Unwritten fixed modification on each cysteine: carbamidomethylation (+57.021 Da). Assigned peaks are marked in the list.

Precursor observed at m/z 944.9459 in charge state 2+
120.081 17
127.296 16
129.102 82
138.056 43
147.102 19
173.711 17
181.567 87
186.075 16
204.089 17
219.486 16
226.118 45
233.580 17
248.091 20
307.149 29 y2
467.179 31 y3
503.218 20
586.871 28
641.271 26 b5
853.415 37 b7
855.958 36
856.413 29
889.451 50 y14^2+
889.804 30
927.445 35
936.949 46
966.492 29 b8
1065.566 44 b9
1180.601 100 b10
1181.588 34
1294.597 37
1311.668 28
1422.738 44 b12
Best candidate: (pyro)-QEDERIVLVDNKCKC, strong, 90%
Modifications: cyclisation to pyroglutamate on the N-terminus
Error: -2.5 ppm
Cleavages seen: 8 of 14
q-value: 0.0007
Source protein: Immunoglobulin J chain (JCHAIN, P01591)
Taxon: Homo sapiens
Order not shown by the fragments: E2-R5, I6-V7, N11-K12, K14-C15

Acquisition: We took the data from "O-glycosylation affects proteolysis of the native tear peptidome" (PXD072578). Origin (species): Homo sapiens. Experimental condition: material: tear fluid; extract: endogenous peptides (10 kDa filtrate). Protease digestion: not performed. For these measurements the instrument was Orbitrap Eclipse and fragmentation was done by HCD.